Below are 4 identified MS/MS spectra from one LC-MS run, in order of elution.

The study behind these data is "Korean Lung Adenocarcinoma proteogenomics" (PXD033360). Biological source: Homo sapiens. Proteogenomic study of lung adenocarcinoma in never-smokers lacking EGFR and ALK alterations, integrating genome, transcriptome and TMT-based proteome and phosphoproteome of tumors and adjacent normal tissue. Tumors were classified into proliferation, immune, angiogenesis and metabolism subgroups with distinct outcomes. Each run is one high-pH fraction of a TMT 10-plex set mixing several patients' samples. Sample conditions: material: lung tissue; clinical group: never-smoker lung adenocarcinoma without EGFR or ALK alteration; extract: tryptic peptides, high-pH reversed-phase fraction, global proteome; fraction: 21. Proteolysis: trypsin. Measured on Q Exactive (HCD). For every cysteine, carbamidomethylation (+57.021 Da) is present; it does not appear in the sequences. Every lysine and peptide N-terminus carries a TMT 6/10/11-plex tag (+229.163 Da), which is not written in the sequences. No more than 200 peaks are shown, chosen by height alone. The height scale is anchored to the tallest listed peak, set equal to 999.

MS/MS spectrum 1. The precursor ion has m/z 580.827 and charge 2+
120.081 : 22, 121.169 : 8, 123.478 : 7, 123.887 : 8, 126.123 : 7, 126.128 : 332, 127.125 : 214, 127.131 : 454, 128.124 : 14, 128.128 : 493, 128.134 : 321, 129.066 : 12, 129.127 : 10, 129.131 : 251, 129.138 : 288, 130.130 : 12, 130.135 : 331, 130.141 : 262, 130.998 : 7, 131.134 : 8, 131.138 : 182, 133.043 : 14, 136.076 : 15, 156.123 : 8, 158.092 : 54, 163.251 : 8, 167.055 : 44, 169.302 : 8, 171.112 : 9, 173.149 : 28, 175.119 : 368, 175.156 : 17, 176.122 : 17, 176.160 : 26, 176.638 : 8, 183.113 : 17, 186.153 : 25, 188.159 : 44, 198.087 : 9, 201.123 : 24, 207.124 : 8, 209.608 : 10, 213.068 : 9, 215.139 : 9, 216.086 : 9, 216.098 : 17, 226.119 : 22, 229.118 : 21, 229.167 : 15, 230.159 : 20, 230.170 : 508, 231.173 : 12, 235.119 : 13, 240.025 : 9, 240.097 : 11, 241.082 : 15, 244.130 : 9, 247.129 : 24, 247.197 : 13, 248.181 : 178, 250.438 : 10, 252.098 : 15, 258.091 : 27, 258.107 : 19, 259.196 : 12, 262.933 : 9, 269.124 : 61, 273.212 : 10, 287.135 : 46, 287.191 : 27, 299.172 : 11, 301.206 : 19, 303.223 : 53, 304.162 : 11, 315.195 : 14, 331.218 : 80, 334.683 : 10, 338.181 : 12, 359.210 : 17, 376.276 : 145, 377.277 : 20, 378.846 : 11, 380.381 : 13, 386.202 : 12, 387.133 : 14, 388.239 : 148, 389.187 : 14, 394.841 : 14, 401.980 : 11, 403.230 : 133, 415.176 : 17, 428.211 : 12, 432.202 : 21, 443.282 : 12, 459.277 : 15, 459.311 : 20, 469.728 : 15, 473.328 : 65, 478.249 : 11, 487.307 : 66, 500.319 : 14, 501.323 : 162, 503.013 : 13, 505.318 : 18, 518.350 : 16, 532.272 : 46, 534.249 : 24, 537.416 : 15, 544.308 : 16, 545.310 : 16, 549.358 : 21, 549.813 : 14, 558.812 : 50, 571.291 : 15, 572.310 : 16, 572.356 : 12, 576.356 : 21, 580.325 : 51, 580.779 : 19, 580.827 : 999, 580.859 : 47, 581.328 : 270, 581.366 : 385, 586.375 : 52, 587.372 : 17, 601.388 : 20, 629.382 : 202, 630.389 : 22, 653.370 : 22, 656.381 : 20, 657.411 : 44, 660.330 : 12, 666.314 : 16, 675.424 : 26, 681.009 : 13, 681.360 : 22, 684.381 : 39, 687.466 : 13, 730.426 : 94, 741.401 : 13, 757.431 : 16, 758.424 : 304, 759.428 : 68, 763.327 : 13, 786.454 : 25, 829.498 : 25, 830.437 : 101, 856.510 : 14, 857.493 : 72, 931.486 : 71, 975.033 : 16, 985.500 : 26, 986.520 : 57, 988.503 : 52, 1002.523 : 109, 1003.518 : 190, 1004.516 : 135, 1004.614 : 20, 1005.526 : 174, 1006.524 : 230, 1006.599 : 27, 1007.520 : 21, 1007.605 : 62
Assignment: TGLQEVER [99%]
Explained peaks: 126.123 -> tag reporter, 126.128 -> tag reporter, 127.125 -> tag reporter, 127.131 -> tag reporter, 128.124 -> tag reporter, 128.128 -> tag reporter, 128.134 -> tag reporter, 129.127 -> tag reporter, 129.131 -> tag reporter, 129.138 -> tag reporter, 130.130 -> tag reporter, 130.135 -> tag reporter, 130.141 -> tag reporter, 131.134 -> tag reporter, 131.138 -> tag reporter, 158.092 -> y1-NH3, 175.119 -> y1, 176.122 -> y1+i, 230.170 -> intact tag, 231.173 -> intact tag+i, 287.135 -> y2-NH3, 299.172 -> internal-GLQ, 303.223 -> a1, 304.162 -> y2, 331.218 -> b1, 386.202 -> y3-NH3, 388.239 -> b2, 403.230 -> y3, 428.211 -> internal-GLQE, 473.328 -> a3, 501.323 -> b3, 532.272 -> y4, 572.310 -> parent-NH3²⁺, 580.827 -> parent²⁺, 581.328 -> parent²⁺+i, 601.388 -> a4, 629.382 -> b4, 630.389 -> b4+i, 660.330 -> y5, 730.426 -> a5, 741.401 -> b5-NH3, 758.424 -> b5, 759.428 -> b5+i, 829.498 -> a6, 830.437 -> y7, 857.493 -> b6

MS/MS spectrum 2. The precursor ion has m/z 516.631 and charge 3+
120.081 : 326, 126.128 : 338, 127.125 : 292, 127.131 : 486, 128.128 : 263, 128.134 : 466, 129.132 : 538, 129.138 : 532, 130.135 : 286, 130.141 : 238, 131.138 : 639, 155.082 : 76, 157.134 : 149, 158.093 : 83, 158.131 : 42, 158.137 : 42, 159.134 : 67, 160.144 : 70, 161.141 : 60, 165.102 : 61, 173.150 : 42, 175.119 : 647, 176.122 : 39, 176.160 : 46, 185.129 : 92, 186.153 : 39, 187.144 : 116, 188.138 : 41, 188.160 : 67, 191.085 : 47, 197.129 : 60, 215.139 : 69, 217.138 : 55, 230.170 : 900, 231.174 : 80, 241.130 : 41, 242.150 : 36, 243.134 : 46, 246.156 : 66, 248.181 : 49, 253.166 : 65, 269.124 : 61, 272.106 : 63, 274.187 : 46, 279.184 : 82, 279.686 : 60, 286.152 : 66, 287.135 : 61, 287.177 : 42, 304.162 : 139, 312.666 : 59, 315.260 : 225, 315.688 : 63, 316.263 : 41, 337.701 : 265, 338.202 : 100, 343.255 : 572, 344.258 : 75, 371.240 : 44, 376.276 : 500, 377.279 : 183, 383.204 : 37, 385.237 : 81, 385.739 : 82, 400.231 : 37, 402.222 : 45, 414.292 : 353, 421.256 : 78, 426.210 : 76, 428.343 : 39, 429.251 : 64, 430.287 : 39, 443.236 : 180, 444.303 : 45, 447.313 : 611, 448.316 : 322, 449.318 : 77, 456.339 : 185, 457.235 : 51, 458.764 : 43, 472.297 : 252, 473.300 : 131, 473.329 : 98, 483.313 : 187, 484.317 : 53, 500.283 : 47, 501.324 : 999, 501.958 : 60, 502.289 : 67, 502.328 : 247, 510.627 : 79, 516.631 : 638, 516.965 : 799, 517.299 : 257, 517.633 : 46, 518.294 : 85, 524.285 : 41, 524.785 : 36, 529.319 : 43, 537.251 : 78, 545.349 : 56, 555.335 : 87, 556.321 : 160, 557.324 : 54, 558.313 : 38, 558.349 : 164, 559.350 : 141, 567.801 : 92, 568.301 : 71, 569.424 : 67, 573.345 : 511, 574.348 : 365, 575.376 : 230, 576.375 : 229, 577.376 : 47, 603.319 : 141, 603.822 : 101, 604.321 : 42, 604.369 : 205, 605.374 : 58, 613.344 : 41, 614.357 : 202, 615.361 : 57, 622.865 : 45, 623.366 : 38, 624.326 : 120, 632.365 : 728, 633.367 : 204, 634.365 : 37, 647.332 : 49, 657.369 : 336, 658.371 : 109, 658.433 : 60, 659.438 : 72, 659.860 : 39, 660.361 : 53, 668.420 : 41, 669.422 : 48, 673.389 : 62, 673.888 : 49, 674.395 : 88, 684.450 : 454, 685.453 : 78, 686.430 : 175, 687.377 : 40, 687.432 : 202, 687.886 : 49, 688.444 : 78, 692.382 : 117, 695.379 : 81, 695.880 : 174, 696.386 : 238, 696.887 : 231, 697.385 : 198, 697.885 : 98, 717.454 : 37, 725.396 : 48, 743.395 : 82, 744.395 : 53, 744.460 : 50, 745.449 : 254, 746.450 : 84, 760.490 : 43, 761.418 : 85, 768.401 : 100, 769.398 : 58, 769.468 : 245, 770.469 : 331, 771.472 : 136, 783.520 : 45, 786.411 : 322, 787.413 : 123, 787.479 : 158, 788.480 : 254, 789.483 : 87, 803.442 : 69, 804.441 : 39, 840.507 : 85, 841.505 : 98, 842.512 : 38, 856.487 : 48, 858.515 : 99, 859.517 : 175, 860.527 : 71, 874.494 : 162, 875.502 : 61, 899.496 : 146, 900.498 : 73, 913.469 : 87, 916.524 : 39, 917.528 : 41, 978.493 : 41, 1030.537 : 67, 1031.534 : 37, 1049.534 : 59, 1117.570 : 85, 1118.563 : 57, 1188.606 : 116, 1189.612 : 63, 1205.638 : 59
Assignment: LASMLETLRER [99%]
Explained peaks: 126.128 -> tag reporter, 127.125 -> tag reporter, 127.131 -> tag reporter, 128.128 -> tag reporter, 128.134 -> tag reporter, 129.132 -> tag reporter, 129.138 -> tag reporter, 130.135 -> tag reporter, 130.141 -> tag reporter, 131.138 -> tag reporter, 158.093 -> y1-NH3, 175.119 -> y1, 176.122 -> y1+i, 187.144 -> internal-TL-CO, 197.129 -> internal-TL-H2O, 215.139 -> internal-TL, 230.170 -> intact tag, 231.174 -> intact tag+i, 243.134 -> internal-LE, 286.152 -> y2-H2O, 287.135 -> y2-NH3, 287.177 -> y4²⁺, 304.162 -> y2, 315.260 -> a1, 316.263 -> a1+i, 337.701 -> y5²⁺, 338.202 -> y5²⁺+i, 343.255 -> b1, 344.258 -> b1+i, 371.240 -> internal-TLR, 402.222 -> y6²⁺, 414.292 -> b2, 443.236 -> y3-NH3, 458.764 -> y7²⁺, 473.329 -> a3, 483.313 -> b3-H2O, 484.317 -> b3-H2O+i, 500.283 -> internal-ETLR, 501.324 -> b3, 502.328 -> b3+i, 510.627 -> parent-H2O³⁺, 516.631 -> parent³⁺, 516.965 -> parent³⁺+i, 517.299 -> parent³⁺+2i, 517.633 -> parent³⁺+3i, 524.285 -> y8²⁺, 524.785 -> y8²⁺+i, 555.335 -> y4-H2O, 556.321 -> y4-NH3, 557.324 -> y4-NH3+i, 567.801 -> y9²⁺, 568.301 -> y9²⁺+i, 573.345 -> y4, 574.348 -> y4+i, 603.319 -> y10²⁺, 603.822 -> y10²⁺+i, 604.321 -> y10²⁺+2i, 604.369 -> a4, 605.374 -> a4+i, 614.357 -> b4-H2O, 615.361 -> b4-H2O+i, 622.865 -> b9²⁺, 623.366 -> b9²⁺+i, 632.365 -> b4, 633.367 -> b4+i, 634.365 -> b4+2i, 657.369 -> y5-NH3, 658.371 -> y5-NH3+i, 674.395 -> y5, 717.454 -> a5, 745.449 -> b5, 746.450 -> b5+i, 786.411 -> y6-NH3, 787.413 -> y6-NH3+i, 803.442 -> y6, 804.441 -> y6+i, 856.487 -> b6-H2O, 874.494 -> b6, 875.502 -> b6+i, 899.496 -> y7-NH3, 900.498 -> y7-NH3+i, 916.524 -> y7, 917.528 -> y7+i, 1030.537 -> y8-NH3, 1031.534 -> y8-NH3+i, 1117.570 -> y9-NH3, 1188.606 -> y10-NH3, 1189.612 -> y10-NH3+i, 1205.638 -> y10

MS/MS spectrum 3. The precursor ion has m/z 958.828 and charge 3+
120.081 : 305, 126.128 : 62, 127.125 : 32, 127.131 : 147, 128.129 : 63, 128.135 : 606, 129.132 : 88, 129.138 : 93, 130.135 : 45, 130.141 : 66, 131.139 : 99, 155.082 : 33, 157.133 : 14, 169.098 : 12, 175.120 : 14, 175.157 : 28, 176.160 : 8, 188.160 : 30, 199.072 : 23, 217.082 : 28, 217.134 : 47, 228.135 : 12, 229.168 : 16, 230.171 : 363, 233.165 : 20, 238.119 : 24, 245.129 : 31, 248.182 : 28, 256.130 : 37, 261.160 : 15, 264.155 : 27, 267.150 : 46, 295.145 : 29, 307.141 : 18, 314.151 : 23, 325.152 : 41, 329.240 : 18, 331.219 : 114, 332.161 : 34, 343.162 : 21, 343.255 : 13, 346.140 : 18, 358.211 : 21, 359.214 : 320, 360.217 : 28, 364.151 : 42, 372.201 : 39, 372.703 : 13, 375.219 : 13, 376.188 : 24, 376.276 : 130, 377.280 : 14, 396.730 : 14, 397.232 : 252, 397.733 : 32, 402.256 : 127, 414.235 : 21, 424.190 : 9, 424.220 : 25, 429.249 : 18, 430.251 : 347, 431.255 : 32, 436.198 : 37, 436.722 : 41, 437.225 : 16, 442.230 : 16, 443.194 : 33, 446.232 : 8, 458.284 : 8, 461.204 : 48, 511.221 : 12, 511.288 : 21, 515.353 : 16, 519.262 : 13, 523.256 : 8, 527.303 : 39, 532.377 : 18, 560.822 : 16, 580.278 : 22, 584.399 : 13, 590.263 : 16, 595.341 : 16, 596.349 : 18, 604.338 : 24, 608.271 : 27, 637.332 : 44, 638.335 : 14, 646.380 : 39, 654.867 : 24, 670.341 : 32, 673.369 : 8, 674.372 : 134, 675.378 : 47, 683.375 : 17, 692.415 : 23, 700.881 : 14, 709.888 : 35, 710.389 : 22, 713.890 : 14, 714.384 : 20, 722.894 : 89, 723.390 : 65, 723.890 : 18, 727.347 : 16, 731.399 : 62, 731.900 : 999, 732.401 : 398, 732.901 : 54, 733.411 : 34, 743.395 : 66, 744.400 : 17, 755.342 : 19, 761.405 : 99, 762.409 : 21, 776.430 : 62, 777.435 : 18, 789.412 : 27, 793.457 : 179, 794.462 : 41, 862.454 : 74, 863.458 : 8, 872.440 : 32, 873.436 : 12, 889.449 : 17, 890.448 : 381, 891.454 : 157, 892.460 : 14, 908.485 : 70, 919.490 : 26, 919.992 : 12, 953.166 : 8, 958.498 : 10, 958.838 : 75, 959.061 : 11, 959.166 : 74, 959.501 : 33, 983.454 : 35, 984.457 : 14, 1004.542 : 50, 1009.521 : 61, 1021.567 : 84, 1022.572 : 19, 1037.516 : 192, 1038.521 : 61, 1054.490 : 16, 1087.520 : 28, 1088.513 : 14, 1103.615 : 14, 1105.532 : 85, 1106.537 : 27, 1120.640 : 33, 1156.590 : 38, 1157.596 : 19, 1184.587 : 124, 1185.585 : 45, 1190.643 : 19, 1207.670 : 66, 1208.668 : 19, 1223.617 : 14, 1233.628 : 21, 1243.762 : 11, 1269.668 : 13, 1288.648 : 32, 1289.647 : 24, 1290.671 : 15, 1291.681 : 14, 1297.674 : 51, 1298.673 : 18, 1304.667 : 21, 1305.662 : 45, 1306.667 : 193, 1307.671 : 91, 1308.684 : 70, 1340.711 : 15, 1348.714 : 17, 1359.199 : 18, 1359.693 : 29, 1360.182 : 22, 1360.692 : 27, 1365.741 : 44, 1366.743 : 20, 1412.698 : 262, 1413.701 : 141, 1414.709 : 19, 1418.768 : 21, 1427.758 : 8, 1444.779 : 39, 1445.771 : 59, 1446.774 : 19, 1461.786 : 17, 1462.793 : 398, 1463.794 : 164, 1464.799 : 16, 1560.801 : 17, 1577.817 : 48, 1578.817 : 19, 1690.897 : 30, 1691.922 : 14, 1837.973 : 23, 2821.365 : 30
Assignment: EAPFSEFFLDPGTSVLDTCRK [99%]
Explained peaks: 120.081 -> imm. F, 126.128 -> tag reporter, 127.125 -> tag reporter, 127.131 -> tag reporter, 128.129 -> tag reporter, 128.135 -> tag reporter, 129.132 -> tag reporter, 129.138 -> tag reporter, 130.135 -> tag reporter, 130.141 -> tag reporter, 131.139 -> tag reporter, 155.082 -> internal-PG, 169.098 -> internal-AP, 199.072 -> internal-SE-H2O, 217.082 -> internal-SE, 217.134 -> internal-PF-CO, 230.171 -> intact tag, 233.165 -> internal-FL-CO, 238.119 -> internal-PGT-H2O, 245.129 -> internal-PF, 256.130 -> internal-PGT, 261.160 -> internal-FL, 267.150 -> internal-FF-CO, 295.145 -> internal-FF, 314.151 -> internal-PFS-H2O, 331.219 -> a1, 332.161 -> internal-PFS, 343.162 -> internal-PGTS, 346.140 -> internal-FSE-H2O, 359.214 -> b1, 360.217 -> b1+i, 364.151 -> internal-FSE, 376.188 -> internal-FLD, 376.276 -> y1, 377.280 -> y1+i, 397.232 -> y4²⁺, 397.733 -> y4²⁺+i, 402.256 -> a2, 424.190 -> internal-EFF, 430.251 -> b2, 431.255 -> b2+i, 442.230 -> internal-PGTSV, 446.232 -> y5-NH3²⁺, 461.204 -> internal-PFSE, 511.221 -> internal-FSEF, 511.288 -> y6²⁺, 515.353 -> y2-NH3, 523.256 -> internal-FFLD, 527.303 -> b3, 532.377 -> y2, 560.822 -> y7²⁺, 604.338 -> y8²⁺, 608.271 -> internal-PFSEF, 646.380 -> a4, 654.867 -> y9²⁺, 674.372 -> b4, 675.378 -> b4+i, 683.375 -> y10²⁺, 692.415 -> y3, 722.894 -> y11-H2O²⁺, 723.390 -> y11-H2O²⁺+i, 723.890 -> y11-H2O²⁺+2i, 731.900 -> y11²⁺, 732.401 -> y11²⁺+i, 732.901 -> y11²⁺+2i, 733.411 -> a5, 743.395 -> b5-H2O, 744.400 -> b5-H2O+i, 755.342 -> internal-PFSEFF, 761.405 -> b5, 762.409 -> b5+i, 776.430 -> y4-NH3, 777.435 -> y4-NH3+i, 789.412 -> y12²⁺, 793.457 -> y4, 794.462 -> y4+i, 862.454 -> a6, 863.458 -> a6+i, 872.440 -> b6-H2O, 873.436 -> b6-H2O+i, 890.448 -> b6, 891.454 -> b6+i, 892.460 -> b6+2i, 908.485 -> y5, 919.490 -> y14²⁺, 919.992 -> y14²⁺+i, 958.838 -> parent³⁺, 959.166 -> parent³⁺+i, 959.501 -> parent³⁺+2i, 1004.542 -> y6-NH3, 1009.521 -> a7, 1021.567 -> y6, 1022.572 -> y6+i, 1037.516 -> b7, 1038.521 -> b7+i, 1103.615 -> y7-NH3, 1120.640 -> y7, 1156.590 -> a8, 1157.596 -> a8+i, 1184.587 -> b8, 1185.585 -> b8+i, 1190.643 -> y8-NH3, 1207.670 -> y8, 1208.668 -> y8+i, 1269.668 -> a9, 1297.674 -> b9, 1298.673 -> b9+i, 1348.714 -> y10-NH3, 1365.741 -> y10, 1366.743 -> y10+i, 1412.698 -> b10, 1413.701 -> b10+i, 1414.709 -> b10+2i, 1444.779 -> y11-H2O, 1445.771 -> y11-NH3, 1446.774 -> y11-NH3+i, 1462.793 -> y11, 1463.794 -> y11+i, 1464.799 -> y11+2i, 1560.801 -> y12-NH3, 1577.817 -> y12, 1578.817 -> y12+i, 1690.897 -> y13, 1837.973 -> y14

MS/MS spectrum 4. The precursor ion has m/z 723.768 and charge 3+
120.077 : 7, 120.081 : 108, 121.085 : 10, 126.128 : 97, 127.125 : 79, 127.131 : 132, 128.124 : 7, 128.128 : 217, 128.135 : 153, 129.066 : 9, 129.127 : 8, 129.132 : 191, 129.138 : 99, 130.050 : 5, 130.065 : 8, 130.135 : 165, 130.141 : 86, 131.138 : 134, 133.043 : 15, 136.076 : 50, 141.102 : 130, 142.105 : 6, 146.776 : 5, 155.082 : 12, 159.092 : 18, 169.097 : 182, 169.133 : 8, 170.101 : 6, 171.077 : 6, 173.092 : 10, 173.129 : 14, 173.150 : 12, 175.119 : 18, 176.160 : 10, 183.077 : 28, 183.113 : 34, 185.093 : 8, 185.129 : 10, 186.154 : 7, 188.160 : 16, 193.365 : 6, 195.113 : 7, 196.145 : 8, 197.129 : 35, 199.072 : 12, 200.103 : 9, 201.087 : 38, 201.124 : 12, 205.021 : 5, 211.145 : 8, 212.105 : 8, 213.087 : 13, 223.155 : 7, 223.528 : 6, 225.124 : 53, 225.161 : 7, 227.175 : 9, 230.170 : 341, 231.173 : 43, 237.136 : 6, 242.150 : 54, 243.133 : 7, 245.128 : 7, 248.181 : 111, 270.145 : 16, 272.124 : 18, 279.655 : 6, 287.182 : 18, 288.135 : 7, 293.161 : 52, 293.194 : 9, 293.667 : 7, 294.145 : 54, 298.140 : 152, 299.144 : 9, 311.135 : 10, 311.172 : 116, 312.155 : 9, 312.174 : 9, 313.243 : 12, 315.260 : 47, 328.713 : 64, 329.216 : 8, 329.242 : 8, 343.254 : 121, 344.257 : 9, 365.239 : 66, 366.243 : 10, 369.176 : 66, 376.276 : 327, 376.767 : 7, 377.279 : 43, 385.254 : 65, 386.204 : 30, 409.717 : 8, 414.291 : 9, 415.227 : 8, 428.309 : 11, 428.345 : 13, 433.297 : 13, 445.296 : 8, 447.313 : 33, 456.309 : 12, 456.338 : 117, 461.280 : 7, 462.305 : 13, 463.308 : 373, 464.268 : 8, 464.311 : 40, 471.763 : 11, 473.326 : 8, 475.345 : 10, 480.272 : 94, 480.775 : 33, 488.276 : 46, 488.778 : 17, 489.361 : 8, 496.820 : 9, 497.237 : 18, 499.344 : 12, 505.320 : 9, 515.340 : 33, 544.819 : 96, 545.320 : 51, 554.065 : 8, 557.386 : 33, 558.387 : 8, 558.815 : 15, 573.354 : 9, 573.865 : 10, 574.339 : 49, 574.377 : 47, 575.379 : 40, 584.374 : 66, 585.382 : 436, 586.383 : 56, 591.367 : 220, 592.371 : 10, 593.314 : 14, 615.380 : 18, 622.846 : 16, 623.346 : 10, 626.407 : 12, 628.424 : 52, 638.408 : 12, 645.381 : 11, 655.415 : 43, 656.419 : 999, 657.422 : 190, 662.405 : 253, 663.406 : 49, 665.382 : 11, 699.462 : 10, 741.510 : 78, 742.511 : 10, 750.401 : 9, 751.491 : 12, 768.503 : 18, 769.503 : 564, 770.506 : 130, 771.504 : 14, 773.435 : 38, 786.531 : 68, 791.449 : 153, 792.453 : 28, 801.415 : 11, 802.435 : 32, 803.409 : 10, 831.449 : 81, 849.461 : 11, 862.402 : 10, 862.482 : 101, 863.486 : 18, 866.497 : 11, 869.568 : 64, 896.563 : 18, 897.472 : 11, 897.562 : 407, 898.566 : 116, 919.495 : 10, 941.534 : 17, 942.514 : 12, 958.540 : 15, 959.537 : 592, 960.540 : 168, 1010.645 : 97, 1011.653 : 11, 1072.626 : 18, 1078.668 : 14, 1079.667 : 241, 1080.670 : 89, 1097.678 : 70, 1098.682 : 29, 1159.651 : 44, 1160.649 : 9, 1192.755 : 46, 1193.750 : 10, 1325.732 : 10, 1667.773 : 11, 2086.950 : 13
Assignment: LLEALQLSLPAEAQSK [99%]
Explained peaks: 126.128 -> tag reporter, 127.125 -> tag reporter, 127.131 -> tag reporter, 128.124 -> tag reporter, 128.128 -> tag reporter, 128.135 -> tag reporter, 129.127 -> tag reporter, 129.132 -> tag reporter, 129.138 -> tag reporter, 130.135 -> tag reporter, 130.141 -> tag reporter, 131.138 -> tag reporter, 141.102 -> internal-PA-CO, 142.105 -> internal-PA-CO+i, 169.097 -> internal-PA, 170.101 -> internal-PA+i, 173.092 -> internal-EA-CO, 173.129 -> internal-LS-CO, 183.077 -> internal-EA-H2O, 183.113 -> internal-LS-H2O, 185.129 -> internal-AL, 200.103 -> internal-AQ, 201.087 -> internal-EA, 201.124 -> internal-LS, 211.145 -> internal-LP, 223.155 -> y2-H2O²⁺, 225.124 -> internal-LE-H2O, 230.170 -> intact tag, 231.173 -> intact tag+i, 242.150 -> internal-LQ, 243.133 -> internal-LE, 272.124 -> internal-AEA, 287.182 -> y3-H2O²⁺, 298.140 -> internal-PAE, 299.144 -> internal-PAE+i, 315.260 -> a1, 343.254 -> b1, 344.257 -> b1+i, 369.176 -> internal-PAEA, 376.276 -> y1, 377.279 -> y1+i, 428.345 -> a2, 445.296 -> y2-H2O, 456.338 -> b2, 463.308 -> y2, 464.311 -> y2+i, 471.763 -> y7-NH3²⁺, 480.272 -> y7²⁺, 480.775 -> y7²⁺+i, 497.237 -> internal-PAEAQ, 557.386 -> a3, 558.387 -> a3+i, 573.354 -> y3-H2O, 574.339 -> y3-NH3, 585.382 -> b3, 586.383 -> b3+i, 591.367 -> y3, 592.371 -> y3+i, 628.424 -> a4, 638.408 -> b4-H2O, 645.381 -> y4-NH3, 656.419 -> b4, 657.422 -> b4+i, 662.405 -> y4, 663.406 -> y4+i, 741.510 -> a5, 742.511 -> a5+i, 751.491 -> b5-H2O, 769.503 -> b5, 770.506 -> b5+i, 771.504 -> b5+2i, 773.435 -> y5-H2O, 791.449 -> y5, 792.453 -> y5+i, 862.482 -> y6, 863.486 -> y6+i, 869.568 -> a6, 897.562 -> b6, 898.566 -> b6+i, 941.534 -> y7-H2O, 942.514 -> y7-NH3, 959.537 -> y7, 960.540 -> y7+i, 1010.645 -> b7, 1011.653 -> b7+i, 1072.626 -> y8, 1079.667 -> b8-H2O, 1080.670 -> b8-H2O+i, 1097.678 -> b8, 1098.682 -> b8+i, 1159.651 -> y9, 1160.649 -> y9+i, 1192.755 -> b9-H2O, 1193.750 -> b9-H2O+i